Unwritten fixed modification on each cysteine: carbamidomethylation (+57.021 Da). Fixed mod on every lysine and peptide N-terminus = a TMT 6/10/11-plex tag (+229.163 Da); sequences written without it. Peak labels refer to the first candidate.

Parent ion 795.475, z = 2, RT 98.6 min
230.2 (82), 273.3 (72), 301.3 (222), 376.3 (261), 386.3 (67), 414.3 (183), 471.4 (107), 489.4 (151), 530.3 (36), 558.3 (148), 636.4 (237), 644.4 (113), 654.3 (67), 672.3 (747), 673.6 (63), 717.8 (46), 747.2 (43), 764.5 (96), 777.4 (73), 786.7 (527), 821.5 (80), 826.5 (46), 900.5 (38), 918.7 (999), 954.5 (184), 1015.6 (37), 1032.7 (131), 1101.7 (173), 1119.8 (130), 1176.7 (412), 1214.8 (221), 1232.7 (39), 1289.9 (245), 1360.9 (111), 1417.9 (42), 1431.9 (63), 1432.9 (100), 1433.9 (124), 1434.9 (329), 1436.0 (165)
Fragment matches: {"376.3": "y1", "489.4": "y2", "636.4": "y3", "764.5": "y4", "821.5": "y5", "918.7": "y6", "1032.7": "y7", "1119.8": "y8", "1176.7": "y9", "1289.9": "y10", "301.3": "b1", "414.3": "b2", "471.4": "b3", "558.3": "b4", "672.3": "b5", "826.5": "b7", "954.5": "b8", "1214.8": "b10", "900.5": "y6-18", "1015.6": "y7-17", "654.3": "b5-18", "273.3": "a1", "386.3": "a2", "530.3": "a4", "1101.7": "b9 or y8-18", "786.7": "p-18^2"}
ID: AIGSNPGQFLK (99%)
Formula: C67[13C]8H122N16[15N]2O19
Theoretical neutral mass: 1588.9343 Da
Intensity explained: 80%
Cleavages seen: 10 of 10
Neutral mass: 1588.935 Da
Cleavage: one end was not made by the enzyme
Stretches of unproven order: none

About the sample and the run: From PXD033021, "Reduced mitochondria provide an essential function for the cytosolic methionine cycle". Taxon: Paratrimastix pyriformis. Proteolysis was carried out with trypsin. Spectra from Orbitrap Fusion, fragmentation method CID. Fragment masses are of low resolution, good to about 0.5 m/z.